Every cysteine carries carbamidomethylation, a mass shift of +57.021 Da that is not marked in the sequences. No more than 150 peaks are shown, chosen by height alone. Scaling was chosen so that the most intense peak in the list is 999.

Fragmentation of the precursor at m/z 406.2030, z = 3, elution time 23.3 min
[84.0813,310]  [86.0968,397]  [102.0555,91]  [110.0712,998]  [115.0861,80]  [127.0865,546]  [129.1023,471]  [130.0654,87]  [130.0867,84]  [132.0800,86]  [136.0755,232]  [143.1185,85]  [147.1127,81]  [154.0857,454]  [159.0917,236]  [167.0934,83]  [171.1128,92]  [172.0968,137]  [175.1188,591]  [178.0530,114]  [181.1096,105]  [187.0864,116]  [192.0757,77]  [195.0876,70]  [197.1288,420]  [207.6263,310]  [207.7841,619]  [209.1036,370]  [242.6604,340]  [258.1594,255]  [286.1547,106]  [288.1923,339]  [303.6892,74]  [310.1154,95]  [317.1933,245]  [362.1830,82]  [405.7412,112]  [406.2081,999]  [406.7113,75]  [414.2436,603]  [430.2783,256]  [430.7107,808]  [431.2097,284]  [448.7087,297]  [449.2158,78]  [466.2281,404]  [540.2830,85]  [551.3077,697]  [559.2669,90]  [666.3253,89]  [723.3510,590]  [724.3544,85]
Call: VWAHGDHPAAR [high]
Modified residues: none; Monoisotopic mass: 1215.5897 Da; From protein: Mycothiol acetyltransferase (mshD, A0A9R0P7L9); Protein positions: 108-118; Organism: Amycolatopsis mediterranei
Peak assignments: 110.0712 is Imm-H; 430.7107 is y8++; 551.3077 is y5; 414.2436 is y4; 175.1188 is y1; 723.3510 is y7; 466.2281 is y9++; 209.1036 is internal AH; 207.6263 is y4++; 431.2097 is y8++ M+1; 258.1594 is a2; 317.1933 is y3; 159.0917 is Imm-W; 286.1547 is b2; 181.1096 is internal AH-CO; 310.1154 is internal HGD; 559.2669 is y10++; 666.3253 is y6; 724.3544 is y7 M+1; 167.0934 is internal HG-CO; 362.1830 is y7++; 195.0876 is internal HG

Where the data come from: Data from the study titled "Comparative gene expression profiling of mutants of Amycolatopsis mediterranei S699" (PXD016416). This sample is of Amycolatopsis mediterranei S699 origin. Recorded for this sample: material: cells. Digest: trypsin. For these measurements the instrument was Q Exactive.